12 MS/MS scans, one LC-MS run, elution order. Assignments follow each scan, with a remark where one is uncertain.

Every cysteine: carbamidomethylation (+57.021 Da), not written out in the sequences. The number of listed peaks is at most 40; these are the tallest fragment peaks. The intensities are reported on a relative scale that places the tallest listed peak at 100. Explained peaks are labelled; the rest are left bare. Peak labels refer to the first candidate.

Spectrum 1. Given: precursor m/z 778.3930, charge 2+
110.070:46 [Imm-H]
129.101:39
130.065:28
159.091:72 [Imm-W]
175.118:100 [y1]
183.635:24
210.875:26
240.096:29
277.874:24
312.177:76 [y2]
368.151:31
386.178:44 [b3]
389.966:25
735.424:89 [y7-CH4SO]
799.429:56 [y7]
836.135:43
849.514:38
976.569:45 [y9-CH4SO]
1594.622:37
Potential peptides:
  WAQEQLGM(+15.99)IAVHR isolated at M+1, 0.60
  something unlisted, 0.40
Measured neutral mass: 1554.771 Da (M+1 peak)

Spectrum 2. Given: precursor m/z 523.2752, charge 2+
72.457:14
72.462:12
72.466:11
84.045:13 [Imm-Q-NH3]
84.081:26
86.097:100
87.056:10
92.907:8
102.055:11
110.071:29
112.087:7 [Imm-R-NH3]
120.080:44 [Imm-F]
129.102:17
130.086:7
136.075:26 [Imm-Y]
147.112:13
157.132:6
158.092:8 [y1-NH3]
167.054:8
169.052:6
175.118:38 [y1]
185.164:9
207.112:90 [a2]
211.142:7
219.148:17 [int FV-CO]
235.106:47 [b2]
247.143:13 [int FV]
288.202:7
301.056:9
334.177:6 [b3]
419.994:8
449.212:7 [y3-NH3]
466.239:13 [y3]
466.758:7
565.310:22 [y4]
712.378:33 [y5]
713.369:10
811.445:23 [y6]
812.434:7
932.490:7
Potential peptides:
  SFVFVYQR, 0.99
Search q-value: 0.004; Measured neutral mass: 1044.536 Da; Order taken from the database: S1-F2, Y6-Q7

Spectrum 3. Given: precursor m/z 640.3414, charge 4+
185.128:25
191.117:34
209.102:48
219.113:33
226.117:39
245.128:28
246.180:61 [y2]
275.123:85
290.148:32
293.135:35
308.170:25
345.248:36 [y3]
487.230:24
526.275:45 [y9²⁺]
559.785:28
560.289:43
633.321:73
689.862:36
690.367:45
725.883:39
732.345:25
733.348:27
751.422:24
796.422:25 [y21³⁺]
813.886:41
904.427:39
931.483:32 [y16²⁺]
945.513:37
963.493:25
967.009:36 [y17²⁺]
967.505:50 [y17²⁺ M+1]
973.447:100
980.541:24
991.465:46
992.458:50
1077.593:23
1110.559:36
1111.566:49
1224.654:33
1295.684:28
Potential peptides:
  VAAFVHAILEANRNNYTDNVVVK isolated at M+1, 0.50
  something unlisted, 0.50
Measured neutral mass: 2557.336 Da (M+1 peak)

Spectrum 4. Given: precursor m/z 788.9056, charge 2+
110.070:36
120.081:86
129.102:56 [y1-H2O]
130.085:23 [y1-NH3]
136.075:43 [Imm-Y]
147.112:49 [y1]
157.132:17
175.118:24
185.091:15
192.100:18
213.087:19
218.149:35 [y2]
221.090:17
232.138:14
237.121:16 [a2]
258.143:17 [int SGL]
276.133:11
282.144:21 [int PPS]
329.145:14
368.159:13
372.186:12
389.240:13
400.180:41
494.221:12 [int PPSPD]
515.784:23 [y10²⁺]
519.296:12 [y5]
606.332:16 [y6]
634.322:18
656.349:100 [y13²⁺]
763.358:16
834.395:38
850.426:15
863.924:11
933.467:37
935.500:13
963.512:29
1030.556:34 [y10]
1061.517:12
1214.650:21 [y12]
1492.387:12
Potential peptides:
  YTPPSPDLVSGLMAK isolated at M+1, 0.99
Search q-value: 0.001; Measured neutral mass: 1575.797 Da (M+1 peak); Order taken from the database: Y1-T2, P4-S5, P6-V9, G11-M13

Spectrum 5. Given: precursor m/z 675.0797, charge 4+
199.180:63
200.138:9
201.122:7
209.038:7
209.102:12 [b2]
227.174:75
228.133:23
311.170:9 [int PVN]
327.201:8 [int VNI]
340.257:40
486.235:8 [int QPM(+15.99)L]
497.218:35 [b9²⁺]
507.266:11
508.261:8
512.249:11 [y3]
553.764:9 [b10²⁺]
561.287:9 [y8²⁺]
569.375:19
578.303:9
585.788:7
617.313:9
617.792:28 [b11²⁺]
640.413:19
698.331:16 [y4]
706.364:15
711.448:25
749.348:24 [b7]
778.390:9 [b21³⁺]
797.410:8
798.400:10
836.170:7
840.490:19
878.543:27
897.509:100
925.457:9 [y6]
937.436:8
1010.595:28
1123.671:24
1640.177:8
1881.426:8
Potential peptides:
  AHFAHGQPM(+15.99)LQVEGGPVNIWFW(+31.99)K, 0.35
  something unlisted, 0.65
Measured neutral mass: 2696.290 Da

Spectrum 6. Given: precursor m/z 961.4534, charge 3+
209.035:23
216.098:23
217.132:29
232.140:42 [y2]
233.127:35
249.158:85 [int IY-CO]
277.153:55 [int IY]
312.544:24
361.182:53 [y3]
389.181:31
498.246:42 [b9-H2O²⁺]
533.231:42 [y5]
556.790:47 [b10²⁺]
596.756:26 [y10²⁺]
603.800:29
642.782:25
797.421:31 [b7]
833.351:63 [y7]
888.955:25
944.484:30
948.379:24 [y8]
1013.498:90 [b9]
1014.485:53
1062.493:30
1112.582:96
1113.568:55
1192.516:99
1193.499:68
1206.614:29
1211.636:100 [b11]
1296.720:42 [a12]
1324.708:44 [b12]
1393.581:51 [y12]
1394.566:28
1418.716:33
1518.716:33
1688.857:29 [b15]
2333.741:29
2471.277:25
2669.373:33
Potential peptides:
  RLGINQDSEVVIYSNPFDNWGDEGR isolated at M+2, 0.99
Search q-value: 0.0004; Measured neutral mass: 2881.338 Da (M+2 peak); Order taken from the database: R1-D7, S8-E9, S14-N15, P16-F17, N19-W20, G21-D22, G24-R25

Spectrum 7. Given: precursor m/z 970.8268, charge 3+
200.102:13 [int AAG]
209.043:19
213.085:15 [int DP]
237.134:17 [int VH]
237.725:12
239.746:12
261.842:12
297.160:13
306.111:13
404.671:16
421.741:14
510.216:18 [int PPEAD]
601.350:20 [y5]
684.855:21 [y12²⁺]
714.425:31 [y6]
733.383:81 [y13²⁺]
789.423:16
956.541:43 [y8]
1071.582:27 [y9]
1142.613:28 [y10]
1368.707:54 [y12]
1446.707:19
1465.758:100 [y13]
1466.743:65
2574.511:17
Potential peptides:
  NAAGNDPDVHVLQLPPEADLELNALQR isolated at M+1, 0.85
  something unlisted, 0.15
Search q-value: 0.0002; Measured neutral mass: 2909.459 Da (M+1 peak); Order taken from the database: N1-L14, P16-E17, L20-E21, N23-R27

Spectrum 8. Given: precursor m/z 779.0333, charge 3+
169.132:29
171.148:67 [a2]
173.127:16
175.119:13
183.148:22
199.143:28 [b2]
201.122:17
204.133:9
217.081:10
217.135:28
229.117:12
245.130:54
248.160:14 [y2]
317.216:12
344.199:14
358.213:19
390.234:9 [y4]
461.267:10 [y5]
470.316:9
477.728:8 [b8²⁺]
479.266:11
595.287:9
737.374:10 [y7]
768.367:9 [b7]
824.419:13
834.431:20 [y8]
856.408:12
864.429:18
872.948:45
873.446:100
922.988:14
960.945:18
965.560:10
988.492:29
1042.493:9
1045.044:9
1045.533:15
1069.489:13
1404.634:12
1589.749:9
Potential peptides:
  VVSEPPHWMVMWPFEAAATK with a sodium ion in place of a proton (+21.982 Da); the site is not settled, 0.40
  something unlisted, 0.60
Measured neutral mass: 2334.078 Da

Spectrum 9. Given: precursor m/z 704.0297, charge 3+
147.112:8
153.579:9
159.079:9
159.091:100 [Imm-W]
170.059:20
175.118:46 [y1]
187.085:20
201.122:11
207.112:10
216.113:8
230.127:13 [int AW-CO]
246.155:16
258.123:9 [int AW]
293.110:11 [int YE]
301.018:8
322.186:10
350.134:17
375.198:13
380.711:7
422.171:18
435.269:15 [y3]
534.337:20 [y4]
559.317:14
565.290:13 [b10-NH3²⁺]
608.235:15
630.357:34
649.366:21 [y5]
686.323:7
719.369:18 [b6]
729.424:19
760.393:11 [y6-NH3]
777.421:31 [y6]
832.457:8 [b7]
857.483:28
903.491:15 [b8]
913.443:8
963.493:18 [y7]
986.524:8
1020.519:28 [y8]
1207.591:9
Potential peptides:
  KAYEQVLAWGWQDVFIR isolated at M+1, 0.99
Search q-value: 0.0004; Measured neutral mass: 2109.067 Da (M+1 peak); Order taken from the database: K1-V6, F15-I16

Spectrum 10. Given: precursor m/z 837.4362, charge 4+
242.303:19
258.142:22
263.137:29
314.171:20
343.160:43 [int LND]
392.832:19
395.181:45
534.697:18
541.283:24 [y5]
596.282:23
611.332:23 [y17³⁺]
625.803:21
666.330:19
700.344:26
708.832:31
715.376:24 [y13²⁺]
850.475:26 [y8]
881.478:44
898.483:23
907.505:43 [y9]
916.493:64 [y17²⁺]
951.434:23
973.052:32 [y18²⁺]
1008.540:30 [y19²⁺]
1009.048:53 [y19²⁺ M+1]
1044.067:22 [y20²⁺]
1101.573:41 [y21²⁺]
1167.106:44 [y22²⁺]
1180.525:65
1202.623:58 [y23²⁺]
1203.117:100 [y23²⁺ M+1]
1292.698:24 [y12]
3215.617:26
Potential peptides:
  TLNSALNDLAMDAALAAIFHQEKGPLVGHTAR isolated at M+1, 0.85
  something unlisted, 0.15
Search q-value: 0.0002; Measured neutral mass: 3345.716 Da (M+1 peak); Order taken from the database: T1-L9, A16-F19, Q21-K23, P25-V27, G28-R32

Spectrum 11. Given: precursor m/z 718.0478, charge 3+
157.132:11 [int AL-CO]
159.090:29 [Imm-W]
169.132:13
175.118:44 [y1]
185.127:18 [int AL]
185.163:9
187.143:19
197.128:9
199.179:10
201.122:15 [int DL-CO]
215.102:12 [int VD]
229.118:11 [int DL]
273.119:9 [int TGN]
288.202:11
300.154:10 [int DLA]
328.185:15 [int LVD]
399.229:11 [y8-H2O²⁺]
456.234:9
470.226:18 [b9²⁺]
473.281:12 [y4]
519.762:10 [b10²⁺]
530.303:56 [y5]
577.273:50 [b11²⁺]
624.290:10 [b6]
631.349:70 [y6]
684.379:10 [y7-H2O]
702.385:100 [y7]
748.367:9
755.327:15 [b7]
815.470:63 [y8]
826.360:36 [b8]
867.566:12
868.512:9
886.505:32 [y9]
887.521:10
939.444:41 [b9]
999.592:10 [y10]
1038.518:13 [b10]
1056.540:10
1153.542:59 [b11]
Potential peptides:
  WGSHGVMALVDLALATGNIAR, 0.99
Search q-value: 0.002; Measured neutral mass: 2151.122 Da; Order taken from the database: W1-V6, N18-A20

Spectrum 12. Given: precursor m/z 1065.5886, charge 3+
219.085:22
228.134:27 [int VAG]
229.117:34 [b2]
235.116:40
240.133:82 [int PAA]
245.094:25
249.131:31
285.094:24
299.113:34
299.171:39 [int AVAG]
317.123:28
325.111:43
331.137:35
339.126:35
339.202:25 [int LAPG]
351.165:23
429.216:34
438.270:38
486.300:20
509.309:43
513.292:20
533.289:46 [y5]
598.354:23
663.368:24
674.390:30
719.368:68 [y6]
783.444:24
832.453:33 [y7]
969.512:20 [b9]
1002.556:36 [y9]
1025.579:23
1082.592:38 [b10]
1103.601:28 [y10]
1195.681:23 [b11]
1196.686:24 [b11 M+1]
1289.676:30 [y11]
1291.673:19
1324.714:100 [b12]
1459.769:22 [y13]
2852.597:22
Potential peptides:
  DLAPGRYPVILEPAAVAGLWTGLIWSLDAK isolated at M+2, 0.90
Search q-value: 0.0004; Measured neutral mass: 3193.744 Da (M+2 peak); Order taken from the database: D1-L2, A3-V9, P13-A17, G18-L19, G22-L23, S26-K30

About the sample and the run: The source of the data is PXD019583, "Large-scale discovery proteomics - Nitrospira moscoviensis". The sample analysed here came from Nitrospira moscoviensis. Recorded for this sample: run type: fraction series; strain: M-1; genome: NZ_CP011801.1; material: cells; medium: NOB mineral salts medium with nitrite; setting: membrane bioreactor, steady state; extract: soluble protein fraction, high pH reversed-phase fractionated; fraction: high pH fraction 8. Protein cleavage by trypsin. Source instrument: Q Exactive.